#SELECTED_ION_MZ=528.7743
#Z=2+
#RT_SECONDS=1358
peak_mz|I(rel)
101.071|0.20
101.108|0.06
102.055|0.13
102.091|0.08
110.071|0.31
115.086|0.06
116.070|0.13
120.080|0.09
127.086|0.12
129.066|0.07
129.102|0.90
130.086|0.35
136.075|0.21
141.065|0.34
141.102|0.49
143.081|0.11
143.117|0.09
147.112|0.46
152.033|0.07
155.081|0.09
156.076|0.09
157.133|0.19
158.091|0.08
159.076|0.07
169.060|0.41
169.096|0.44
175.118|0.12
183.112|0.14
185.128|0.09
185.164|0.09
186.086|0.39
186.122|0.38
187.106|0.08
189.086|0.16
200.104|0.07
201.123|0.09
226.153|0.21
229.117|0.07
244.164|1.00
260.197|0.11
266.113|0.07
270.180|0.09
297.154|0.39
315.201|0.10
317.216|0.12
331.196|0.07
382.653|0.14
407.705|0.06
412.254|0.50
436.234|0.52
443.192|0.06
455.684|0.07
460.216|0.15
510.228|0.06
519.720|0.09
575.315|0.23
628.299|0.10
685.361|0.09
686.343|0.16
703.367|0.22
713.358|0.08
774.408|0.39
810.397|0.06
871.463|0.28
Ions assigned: {"y1 +K": 147.11, "y2 +P": 244.16, "y3 +A": 315.20, "y4 +P": 412.25, "y5 +Y": 575.32, "y6 +Q": 703.37, "y7 +A": 774.41, "y8 +P": 871.46, "y8++": 436.23, "b2 +AN": 186.09, "y1-H2O": 129.10, "y1-NH3": 130.09, "y2-H2O": 226.15, "y6-NH3": 686.34, "b2-NH3": 169.06, "b3-NH3": 266.11, "a2": 158.09, "internal PA-CO": 141.10, "internal PA": 169.10, "internal AQ": 200.10, "internal PAQ": 297.15, "internal PAQY": 460.22, "imm. Q": 101.07, "imm. K": 101.11, "imm. Y": 136.08}
Putative peptide: ANPAQYPAPK
Match confidence: confident, 99%
PTMs: none
Chemical formula: C48H73N13O14
Theoretical neutral mass: 1055.5400 Da
Error: -5.6 ppm
Bonds covered: 8 of 9
Measured neutral mass: 1055.534 Da
Residues whose order the peaks leave open: A1-N2

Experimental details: Cleaved with trypsin. The measurements used Q Exactive as the mass spectrometer and HCD for fragmentation.